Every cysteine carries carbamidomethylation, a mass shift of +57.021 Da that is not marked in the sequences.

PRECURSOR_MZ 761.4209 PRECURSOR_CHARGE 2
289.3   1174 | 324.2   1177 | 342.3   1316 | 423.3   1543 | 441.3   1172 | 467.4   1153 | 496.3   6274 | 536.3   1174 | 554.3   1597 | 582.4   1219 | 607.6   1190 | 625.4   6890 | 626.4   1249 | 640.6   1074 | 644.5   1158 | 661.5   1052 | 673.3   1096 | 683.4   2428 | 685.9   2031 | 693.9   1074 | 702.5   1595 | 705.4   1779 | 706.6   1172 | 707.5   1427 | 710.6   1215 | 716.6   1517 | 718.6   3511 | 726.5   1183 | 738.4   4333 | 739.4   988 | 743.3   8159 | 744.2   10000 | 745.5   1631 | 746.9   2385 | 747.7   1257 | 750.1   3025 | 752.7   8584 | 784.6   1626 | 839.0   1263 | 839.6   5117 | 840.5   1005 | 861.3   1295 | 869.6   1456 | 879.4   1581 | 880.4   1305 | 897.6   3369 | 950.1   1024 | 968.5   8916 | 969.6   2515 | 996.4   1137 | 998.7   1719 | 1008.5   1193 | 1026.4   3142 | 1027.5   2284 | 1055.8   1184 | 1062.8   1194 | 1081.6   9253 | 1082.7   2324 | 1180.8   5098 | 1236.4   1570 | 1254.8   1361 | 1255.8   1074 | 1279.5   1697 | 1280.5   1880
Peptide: EIVVLETLEDIDK[+6.0201] (0.99)
Modified residues: a heavy SILAC label on K13; Chemical formula: C61[13C]6H114N14O25; Error: -0.5 ppm; Matched intensity: 58%; Protein match: Reticulocalbin-1 (Rcn1, Q05186); Protein positions: 199-211; Order not fixed by the main ion series: E1-I2, D10-I11, D12-K13
Ions assigned:
289.3   1174 = n/a | 324.2   1177 = b3-H2O | 342.3   1316 = b3 | 423.3   1543 = b4-H2O | 441.3   1172 = b4 | 467.4   1153 = n/a | 496.3   6274 = y4 | 536.3   1174 = b5-H2O | 554.3   1597 = b5 | 582.4   1219 = n/a | 607.6   1190 = n/a | 625.4   6890 = y5 | 626.4   1249 = y5 iso1 | 640.6   1074 = y11++ | 644.5   1158 = n/a | 661.5   1052 = n/a | 673.3   1096 = n/a | 683.4   2428 = b6 | 685.9   2031 = n/a | 693.9   1074 = n/a | 702.5   1595 = n/a | 705.4   1779 = n/a | 706.6   1172 = n/a | 707.5   1427 = n/a | 710.6   1215 = n/a | 716.6   1517 = n/a | 718.6   3511 = n/a | 726.5   1183 = n/a | 738.4   4333 = y6 | 739.4   988 = y6 iso1 | 743.3   8159 = n/a | 744.2   10000 = n/a | 745.5   1631 = n/a | 746.9   2385 = n/a | 747.7   1257 = n/a | 750.1   3025 = n/a | 752.7   8584 = p-H2O++ | 784.6   1626 = b7 | 839.0   1263 = n/a | 839.6   5117 = y7 | 840.5   1005 = y7 iso1 | 861.3   1295 = n/a | 869.6   1456 = n/a | 879.4   1581 = b8-H2O | 880.4   1305 = n/a | 897.6   3369 = b8 | 950.1   1024 = n/a | 968.5   8916 = y8 | 969.6   2515 = y8 iso1 | 996.4   1137 = n/a | 998.7   1719 = n/a | 1008.5   1193 = b9-H2O | 1026.4   3142 = b9 | 1027.5   2284 = b9 iso1 | 1055.8   1184 = n/a | 1062.8   1194 = n/a | 1081.6   9253 = y9 | 1082.7   2324 = y9 iso1 | 1180.8   5098 = y10 | 1236.4   1570 = n/a | 1254.8   1361 = b11 | 1255.8   1074 = b11 iso1 | 1279.5   1697 = y11 | 1280.5   1880 = n/a

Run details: The sample comes from Mus musculus. The study asks which proteins are induced by TGFβ in the mouse pituitary cell line TtT/GF, which has folliculostellate and pericyte-like properties. SILAC was used: vehicle-treated cells in light medium were mixed with heavy-labelled cells treated with TGFβ or with the TGFβ receptor I inhibitor SB431542, in three experiments, with fractionated samples measured twice. Conditions of this sample: strain: TtT/GF; material: cultured cells; silac mix: vehicle (light) and SB431542 TGFβ receptor I inhibitor (heavy); fraction: fraction 2. The protease used was trypsin. Analysis was carried out on LTQ Orbitrap. Low-resolution MS/MS; allow 0.5 m/z on fragment masses.